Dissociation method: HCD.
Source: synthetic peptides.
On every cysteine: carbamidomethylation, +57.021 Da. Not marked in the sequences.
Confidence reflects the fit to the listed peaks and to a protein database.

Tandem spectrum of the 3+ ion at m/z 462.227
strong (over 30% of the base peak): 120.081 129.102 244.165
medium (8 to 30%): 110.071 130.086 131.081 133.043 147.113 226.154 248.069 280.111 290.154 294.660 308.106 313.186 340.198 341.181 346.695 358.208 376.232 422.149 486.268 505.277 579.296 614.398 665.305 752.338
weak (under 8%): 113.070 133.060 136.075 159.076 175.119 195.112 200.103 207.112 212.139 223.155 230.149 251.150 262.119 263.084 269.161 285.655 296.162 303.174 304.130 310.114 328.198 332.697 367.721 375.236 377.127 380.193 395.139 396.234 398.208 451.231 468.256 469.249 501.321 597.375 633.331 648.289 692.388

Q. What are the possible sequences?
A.
1. GTKAQFSCFNPK 0.99

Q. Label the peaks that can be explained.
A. 147.113 y1; 244.165 y2; 505.277 y4; 665.305 y5; 752.338 y6; 159.076 b2; 358.208 b4; 486.268 b5; 633.331 b6; 129.102 y1-H2O; 130.086 y1-NH3; 226.154 y2-H2O; 269.161 b3-H2O; 340.198 b4-H2O; 341.181 b4-NH3; 468.256 b5-H2O; 131.081 a2; 200.103 internal-AQ; 212.139 internal-TK-H2O; 230.149 internal-TK; 248.069 internal-SC; 262.119 internal-FN; 280.111 internal-CF-CO; 308.106 internal-CF; 328.198 internal-KAQ; 377.127 internal-FSC-H2O; 395.139 internal-FSC; 422.149 internal-CFN; 120.081 imm(F); 133.043 imm(C(cam))

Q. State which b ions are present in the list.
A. b2, b4, b5 and b6.